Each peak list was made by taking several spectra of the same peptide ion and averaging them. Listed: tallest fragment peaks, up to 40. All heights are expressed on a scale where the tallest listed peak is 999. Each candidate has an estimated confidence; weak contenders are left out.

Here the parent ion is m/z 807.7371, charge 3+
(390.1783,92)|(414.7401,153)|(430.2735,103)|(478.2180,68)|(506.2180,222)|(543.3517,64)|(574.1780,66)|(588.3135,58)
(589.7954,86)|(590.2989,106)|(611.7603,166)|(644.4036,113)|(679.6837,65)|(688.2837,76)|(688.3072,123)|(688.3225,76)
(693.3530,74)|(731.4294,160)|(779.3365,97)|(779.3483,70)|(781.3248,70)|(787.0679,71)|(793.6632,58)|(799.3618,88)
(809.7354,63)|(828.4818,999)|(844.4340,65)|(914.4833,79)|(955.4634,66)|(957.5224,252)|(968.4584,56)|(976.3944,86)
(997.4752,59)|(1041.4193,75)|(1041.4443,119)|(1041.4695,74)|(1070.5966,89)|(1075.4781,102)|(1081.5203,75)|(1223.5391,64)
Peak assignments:
828.4818 → y8
957.5224 → y9
506.2180 → b5
731.4294 → y7
414.7401 → y8^2
644.4036 → y6
430.2735 → y4
1075.4781 → b10-H2O
779.3365 → b7
1070.5966 → y10
976.3944 → b9-H2O
478.2180 → a5
543.3517 → y5
Candidate peptides:
- GADYVLC[Carbamidomethyl]NTVEELEPSTIAALR, 0.90
PTMs: carbamidomethylation on C7 | Theoretical neutral mass: 2420.1893 Da | Explained intensity: 54% | Bond coverage: 9 of 21

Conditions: Sample: Zea mays. Precursor fragmentation: CID.